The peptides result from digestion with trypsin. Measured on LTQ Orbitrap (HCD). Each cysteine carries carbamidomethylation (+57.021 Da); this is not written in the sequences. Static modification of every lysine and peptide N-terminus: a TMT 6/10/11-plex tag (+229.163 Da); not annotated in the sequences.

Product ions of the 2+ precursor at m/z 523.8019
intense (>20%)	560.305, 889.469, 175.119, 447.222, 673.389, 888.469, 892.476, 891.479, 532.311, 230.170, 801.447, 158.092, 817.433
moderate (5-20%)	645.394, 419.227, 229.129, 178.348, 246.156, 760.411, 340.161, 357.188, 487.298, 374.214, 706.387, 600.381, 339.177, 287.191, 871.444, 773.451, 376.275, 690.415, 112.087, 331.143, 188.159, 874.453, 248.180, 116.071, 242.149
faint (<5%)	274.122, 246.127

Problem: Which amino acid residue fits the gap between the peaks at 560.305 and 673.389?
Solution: For a gap of 113.084, the match is leucine or isoleucine (L/I), with residue mass 113.084.

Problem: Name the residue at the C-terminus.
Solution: Arginine, R.

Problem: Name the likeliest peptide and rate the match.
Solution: GCLIQAR (confident, 99%)

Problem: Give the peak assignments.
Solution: 560.305 [b3+]; 175.119 [y1+]; 447.222 [b2+]; 673.389 [b4+]; 532.311 [a3+]; 230.170 [intact tag]; 801.447 [b5+]; 158.092 [y1-NH3+]; 645.394 [a4+]; 419.227 [a2+]; 229.129 [y2-NH3+]; 246.156 [y2+]; 760.411 [y6+]; 357.188 [y3-NH3+]; 487.298 [y4+]; 374.214 [y3+]; 600.381 [y5+]; 287.191 [b1+]; 773.451 [a5+]; 112.087 [imm. R-NH3]; 242.149 [IQ internal]; 274.122 [CL internal]; 246.127 [CL-CO internal]

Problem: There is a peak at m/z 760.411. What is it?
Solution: What appears at m/z 760.411 is y6+, namely the last 6 residues (CLIQAR), charge 1+.

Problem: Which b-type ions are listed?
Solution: b1, b2, b3, b4 and b5.

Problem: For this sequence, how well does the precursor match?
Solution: The expected m/z is 523.8025, making the error -1.2 ppm.

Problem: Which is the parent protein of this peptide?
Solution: C2 domain-containing protein 5 (C2CD5, Q86YS7, Homo sapiens), residues 511 to 517; it is shared, with other genes numbering 1.